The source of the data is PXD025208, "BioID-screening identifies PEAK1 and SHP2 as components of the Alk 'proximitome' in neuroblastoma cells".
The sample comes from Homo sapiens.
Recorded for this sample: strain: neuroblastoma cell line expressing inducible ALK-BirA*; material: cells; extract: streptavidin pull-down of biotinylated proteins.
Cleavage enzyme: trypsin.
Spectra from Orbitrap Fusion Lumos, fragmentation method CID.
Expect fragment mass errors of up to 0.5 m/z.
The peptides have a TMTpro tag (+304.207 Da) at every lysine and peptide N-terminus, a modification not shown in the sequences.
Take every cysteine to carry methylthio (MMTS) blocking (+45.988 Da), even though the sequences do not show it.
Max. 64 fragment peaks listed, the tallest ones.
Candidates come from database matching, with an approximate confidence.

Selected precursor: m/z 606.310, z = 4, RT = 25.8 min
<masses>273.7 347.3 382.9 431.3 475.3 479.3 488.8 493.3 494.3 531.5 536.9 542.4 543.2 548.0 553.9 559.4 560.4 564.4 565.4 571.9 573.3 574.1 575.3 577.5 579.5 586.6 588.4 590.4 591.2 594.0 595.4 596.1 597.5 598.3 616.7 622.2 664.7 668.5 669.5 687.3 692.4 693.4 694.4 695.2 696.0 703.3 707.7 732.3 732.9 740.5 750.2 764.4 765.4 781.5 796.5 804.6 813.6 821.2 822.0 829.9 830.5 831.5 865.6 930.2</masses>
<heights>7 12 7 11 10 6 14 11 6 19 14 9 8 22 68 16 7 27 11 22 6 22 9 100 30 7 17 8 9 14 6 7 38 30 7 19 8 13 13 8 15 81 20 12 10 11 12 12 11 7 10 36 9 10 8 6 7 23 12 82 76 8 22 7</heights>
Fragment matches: no assignments
Possible sequences: no peptide assigned